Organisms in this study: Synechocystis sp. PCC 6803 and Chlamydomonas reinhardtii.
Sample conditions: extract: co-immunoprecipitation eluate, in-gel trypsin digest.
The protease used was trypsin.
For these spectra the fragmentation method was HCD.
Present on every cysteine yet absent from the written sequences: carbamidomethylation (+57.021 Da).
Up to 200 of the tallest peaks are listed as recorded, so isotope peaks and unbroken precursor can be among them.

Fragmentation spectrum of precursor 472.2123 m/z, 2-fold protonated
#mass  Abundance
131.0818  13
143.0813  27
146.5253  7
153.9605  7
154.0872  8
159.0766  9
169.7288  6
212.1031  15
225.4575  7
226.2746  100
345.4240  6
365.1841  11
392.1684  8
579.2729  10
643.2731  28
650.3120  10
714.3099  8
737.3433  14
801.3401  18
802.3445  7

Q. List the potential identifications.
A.
* AASAYDM[+15.9949]AK [0.99]

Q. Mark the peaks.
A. b2 (143.0813), b3-H2O (212.1031), y3 (365.1841), y7-H2O 2+ (392.1684), y5-CH4SO (579.2729), y5 (643.2731), y6-CH4SO (650.3120), y6 (714.3099), y7-CH4SO (737.3433), y7 (801.3401), y7 isotope (802.3445)

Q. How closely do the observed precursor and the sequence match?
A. The calculated m/z is 472.2131, so the error is -1.7 ppm.

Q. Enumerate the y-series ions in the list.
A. y3, y5, y6 and y7.

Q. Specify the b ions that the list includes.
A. b2.